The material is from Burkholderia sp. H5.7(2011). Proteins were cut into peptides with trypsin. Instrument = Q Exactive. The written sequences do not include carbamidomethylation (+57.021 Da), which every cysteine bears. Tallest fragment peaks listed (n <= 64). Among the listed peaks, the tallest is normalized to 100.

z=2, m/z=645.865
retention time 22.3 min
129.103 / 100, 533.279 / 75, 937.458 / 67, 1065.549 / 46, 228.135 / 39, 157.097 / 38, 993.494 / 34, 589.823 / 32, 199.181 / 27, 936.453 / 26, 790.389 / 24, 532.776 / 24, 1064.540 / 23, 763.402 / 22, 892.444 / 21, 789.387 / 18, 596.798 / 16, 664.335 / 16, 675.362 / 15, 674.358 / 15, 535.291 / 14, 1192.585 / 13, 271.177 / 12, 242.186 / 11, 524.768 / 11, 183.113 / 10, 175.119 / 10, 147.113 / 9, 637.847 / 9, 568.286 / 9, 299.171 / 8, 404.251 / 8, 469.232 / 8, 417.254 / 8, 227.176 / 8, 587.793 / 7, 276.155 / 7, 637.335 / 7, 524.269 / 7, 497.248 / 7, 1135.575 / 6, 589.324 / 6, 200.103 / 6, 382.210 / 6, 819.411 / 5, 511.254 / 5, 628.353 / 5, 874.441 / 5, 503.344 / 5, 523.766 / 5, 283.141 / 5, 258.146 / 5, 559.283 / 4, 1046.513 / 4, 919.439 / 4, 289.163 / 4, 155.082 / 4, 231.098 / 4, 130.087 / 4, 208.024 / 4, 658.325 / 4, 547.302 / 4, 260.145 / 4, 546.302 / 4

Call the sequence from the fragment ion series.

At charge 2+, a precursor m/z of 645.865 gives a neutral mass of 1289.715 Da.

Reading the y ions from the C-terminus, with water plus a proton (19.018) as the start:
y1 175.119: +156.101 = R
y2 289.163: +114.044 = N
y3 417.254: +128.091 = K
y4 546.302: +129.048 = E
y5 674.358: +128.056 = Q
y6 789.387: +115.029 = D
y7 936.453: +147.066 = F
y8 1064.540: +128.087 = K
Interval from the last y ion to the full peptide (MH+): 226.18 = tentatively L/I + L/I

So far the sequence reads <gap 226.18>KFDQEKNR, with masses in place of the unread parts.

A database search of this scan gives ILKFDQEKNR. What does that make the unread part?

226.18 = IL (calculated 226.168)
Whole peptide: calculated 1289.709 Da, measured 1289.715.

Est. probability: 0.99
Assignments:
175.119 → y1
199.181 → a2
227.176 → b2
289.163 → y2
417.254 → y3
523.766 → y8-H2O²⁺
524.269 → y8-NH3²⁺
532.776 → y8²⁺
546.302 → y4
589.324 → y9²⁺
674.358 → y5
789.387 → y6
919.439 → y7-NH3
936.453 → y7
1064.540 → y8